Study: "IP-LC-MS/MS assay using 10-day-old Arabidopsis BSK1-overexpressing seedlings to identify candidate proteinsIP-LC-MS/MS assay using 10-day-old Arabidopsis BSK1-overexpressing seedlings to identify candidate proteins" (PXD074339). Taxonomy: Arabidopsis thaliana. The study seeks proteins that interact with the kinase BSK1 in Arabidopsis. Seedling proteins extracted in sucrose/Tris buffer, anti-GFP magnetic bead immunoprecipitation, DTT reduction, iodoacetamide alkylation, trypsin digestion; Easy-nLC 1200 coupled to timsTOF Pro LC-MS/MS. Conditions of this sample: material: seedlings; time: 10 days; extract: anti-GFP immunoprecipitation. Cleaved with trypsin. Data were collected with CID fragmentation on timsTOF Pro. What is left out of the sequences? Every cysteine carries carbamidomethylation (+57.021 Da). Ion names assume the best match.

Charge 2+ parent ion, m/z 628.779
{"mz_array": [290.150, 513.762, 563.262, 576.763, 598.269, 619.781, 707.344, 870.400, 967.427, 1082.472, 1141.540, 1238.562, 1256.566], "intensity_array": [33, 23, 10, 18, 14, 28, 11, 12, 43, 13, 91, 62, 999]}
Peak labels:
m/z 1256.566: parent
m/z 1141.540: y9
m/z 967.427: b8
m/z 290.150: y2
m/z 619.781: parent-18(2+)
m/z 513.762: y8(2+)
m/z 870.400: y7
m/z 707.344: y6
Peptide call: DDRYSSKDDR
Match probability: 99%
Runners-up: none close
Mods: none; Monoisotopic mass: 1255.5429 Da; Share of listed intensity explained: 91%; Cleavages seen: 5 of 9; Order not shown by the fragments: S5-D8, D9-R10